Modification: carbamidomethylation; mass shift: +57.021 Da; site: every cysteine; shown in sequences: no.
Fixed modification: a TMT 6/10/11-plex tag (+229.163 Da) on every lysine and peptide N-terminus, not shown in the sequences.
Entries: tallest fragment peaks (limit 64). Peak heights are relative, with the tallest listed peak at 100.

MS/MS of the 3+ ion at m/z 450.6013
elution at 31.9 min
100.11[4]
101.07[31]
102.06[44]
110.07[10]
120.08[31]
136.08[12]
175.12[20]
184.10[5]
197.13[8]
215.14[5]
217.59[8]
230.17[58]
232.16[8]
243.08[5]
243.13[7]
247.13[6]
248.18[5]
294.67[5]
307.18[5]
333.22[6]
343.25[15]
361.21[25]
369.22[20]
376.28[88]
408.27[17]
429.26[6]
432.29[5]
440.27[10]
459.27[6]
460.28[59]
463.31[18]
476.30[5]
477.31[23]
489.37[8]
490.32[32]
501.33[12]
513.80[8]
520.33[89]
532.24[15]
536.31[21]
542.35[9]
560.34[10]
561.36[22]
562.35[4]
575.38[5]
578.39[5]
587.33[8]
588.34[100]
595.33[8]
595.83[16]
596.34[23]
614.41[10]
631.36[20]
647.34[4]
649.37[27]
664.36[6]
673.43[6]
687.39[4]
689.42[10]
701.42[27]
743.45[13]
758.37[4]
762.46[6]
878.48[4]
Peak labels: 376.28 -> y1 +K, 463.31 -> y2 +S, 232.16 -> y2^2+, 520.33 -> y3 +G, 649.37 -> y4 +E, 762.46 -> y5 +L, 361.21 -> b1 +M, 460.28 -> b2 +V, 588.34 -> b3 +Q, 701.42 -> b4 +L, 631.36 -> y4-18, 333.22 -> a1, 432.29 -> a2, 560.34 -> a3, 673.43 -> a4, 215.14 -> internal LE-28, 243.13 -> internal LE, 101.07 -> imm(Q), 102.06 -> imm(E), 230.17 -> tag ion
Candidate: MVQLEGSK [very strong, 99%]
Modified residues: only the fixed ones
Elemental formula: C53[13C]8H106N12[15N]2O17S
Explained intensity: 57%
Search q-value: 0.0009
Neutral mass: 1348.782 Da
Order not shown by the fragments: none

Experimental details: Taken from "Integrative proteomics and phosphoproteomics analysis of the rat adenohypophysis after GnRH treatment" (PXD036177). Species sampled: Rattus norvegicus. Recorded for this sample: material: adenohypophysis; multiplexed conditions: negative control and GnRH (gonadorelin) treated. Proteins were subjected to digestion with trypsin. Spectra were acquired by HCD fragmentation; the instrument was Q Exactive HF.